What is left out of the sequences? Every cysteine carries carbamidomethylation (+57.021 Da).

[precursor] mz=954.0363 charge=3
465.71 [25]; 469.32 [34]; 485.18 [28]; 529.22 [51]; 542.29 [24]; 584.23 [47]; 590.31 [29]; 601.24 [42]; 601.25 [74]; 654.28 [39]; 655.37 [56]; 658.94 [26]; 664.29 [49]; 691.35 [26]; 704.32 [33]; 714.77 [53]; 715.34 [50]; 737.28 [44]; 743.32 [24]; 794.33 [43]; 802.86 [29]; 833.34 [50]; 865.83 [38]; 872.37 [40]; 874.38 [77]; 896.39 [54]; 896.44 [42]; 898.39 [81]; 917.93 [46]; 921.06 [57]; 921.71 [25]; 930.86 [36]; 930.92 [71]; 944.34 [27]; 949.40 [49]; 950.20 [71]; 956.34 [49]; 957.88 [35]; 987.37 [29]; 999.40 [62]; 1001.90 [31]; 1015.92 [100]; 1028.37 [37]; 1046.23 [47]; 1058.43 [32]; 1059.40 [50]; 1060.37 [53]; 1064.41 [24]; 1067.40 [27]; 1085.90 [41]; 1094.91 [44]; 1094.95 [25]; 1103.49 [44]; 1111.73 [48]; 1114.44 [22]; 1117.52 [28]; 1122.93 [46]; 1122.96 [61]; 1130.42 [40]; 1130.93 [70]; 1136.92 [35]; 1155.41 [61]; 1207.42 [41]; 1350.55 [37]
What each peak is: y7 (691.35), y14 2+ (737.28), y16 2+ (865.83), y19 2+ (1059.40), y20 2+ (1094.91), y21 2+ (1130.42), b6 (601.25), b8 (743.32), b9 (872.37), y20-H2O 2+ (1085.90), b7-H2O (654.28), y21 2+ 13C (1130.93)
Potential peptides:
1) EDAEGVAAEEEQEGDS(+79.97)GEQETGATDAR [35%]
2) EDAEGVAAEEEQEGDSGEQET(+79.97)GATDAR [15%]
Neutral mass: 2859.087 Da

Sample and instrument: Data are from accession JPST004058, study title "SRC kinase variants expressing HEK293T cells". The specimen is from Homo sapiens. The sample: strain: HEK293T; material: cell lysate; extract: TiO2 phosphopeptide enrichment. The proteins were cleaved with trypsin.